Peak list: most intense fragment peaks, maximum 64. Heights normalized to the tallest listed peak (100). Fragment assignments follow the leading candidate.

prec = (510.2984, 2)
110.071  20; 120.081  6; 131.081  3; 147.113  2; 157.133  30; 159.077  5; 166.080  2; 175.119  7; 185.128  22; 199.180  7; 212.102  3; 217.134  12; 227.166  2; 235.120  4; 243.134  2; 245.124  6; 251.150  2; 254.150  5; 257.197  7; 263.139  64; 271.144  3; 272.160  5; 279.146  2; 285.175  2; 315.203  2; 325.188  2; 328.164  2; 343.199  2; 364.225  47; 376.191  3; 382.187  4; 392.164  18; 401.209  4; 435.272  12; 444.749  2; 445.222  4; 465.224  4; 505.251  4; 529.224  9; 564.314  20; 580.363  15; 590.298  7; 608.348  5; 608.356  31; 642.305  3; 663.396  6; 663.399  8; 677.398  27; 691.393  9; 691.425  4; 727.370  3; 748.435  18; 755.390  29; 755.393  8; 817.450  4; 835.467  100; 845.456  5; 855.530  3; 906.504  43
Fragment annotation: y1 (175.119); y3 (435.272); y4 (564.314); y5 (677.398); y6 (748.435); y7 (835.467); y8 (906.504); b2 (185.128); b3 (272.160); b4 (343.199); y7-H2O (817.450); y8-H2O 2+ (444.749); b3-H2O (254.150); b4-H2O (325.188); a2 (157.133); a4 (315.203); AS-CO internal (131.081); AS internal (159.077); LE internal (243.134); imm(F) (120.081)
Peptide: IASALEIFR
How sure: firm, 99%
Formula: C47H78N12O13
Monoisotopic mass: 1018.5811 Da
Error: +1.1 ppm
Measured neutral mass: 1018.582 Da
Order taken from the database: I7-F8

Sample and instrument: Digestion of the proteins employed trypsin.